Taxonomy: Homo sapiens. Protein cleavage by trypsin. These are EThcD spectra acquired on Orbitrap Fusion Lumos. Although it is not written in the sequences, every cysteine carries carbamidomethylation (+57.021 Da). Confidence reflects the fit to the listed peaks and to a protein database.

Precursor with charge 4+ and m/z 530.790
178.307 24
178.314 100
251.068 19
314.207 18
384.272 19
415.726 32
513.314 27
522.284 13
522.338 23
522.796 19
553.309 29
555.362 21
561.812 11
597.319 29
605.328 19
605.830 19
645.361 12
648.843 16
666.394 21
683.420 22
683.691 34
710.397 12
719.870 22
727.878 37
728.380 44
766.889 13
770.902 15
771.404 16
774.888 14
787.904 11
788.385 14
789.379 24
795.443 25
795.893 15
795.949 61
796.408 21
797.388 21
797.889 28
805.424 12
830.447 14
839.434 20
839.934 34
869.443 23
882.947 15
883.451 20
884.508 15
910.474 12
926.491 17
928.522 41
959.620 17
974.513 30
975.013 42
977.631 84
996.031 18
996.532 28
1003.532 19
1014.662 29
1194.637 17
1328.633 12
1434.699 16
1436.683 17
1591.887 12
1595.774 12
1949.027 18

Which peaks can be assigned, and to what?
926.491 y8 | 561.812 y10(2+) +PV | 605.328 y11(2+) +S | 648.843 y12(2+) +S | 727.878 y14(2+) +SA | 710.397 z6 | 839.434 z7 +E | 910.474 z8 +A | 597.319 z11(2+) +SPV | 719.870 z14(2+) +SAS | 869.443 z17(2+) +EGI | 974.513 z19(2+) +LP | 553.309 b5 | 666.394 b6 +I | 384.272 c3 +RLP | 513.314 c4 +E | 683.420 c6 +GI | 928.522 c9 +SAS | 770.902 c15(2+) | 882.947 c17(2+) +HS | 996.031 c19(2+) +LI | 1194.637 z11+H | 1949.027 z19+H | 314.207 internal SLI | 605.830 y11(2+) M+1 | 728.380 y14(2+) M+1 | 771.404 c15(2+) M+1 | 883.451 c17(2+) M+1 | 975.013 z19(2+) M+1 | 996.532 c19(2+) M+1

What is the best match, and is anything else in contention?
RLPEGISASSPVAEEHSLIK
Est. probability: 0.99

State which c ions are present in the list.
c3, c4, c6, c9, c15, c17 and c19.

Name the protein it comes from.
Isoform 10 of Dystrobrevin alpha (DTNA, Q9Y4J8-10), residues 44 to 63.

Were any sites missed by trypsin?
1, after R1.

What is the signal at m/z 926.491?
m/z 926.491: y8, the last 8 residues (AEEHSLIK), charge 1+.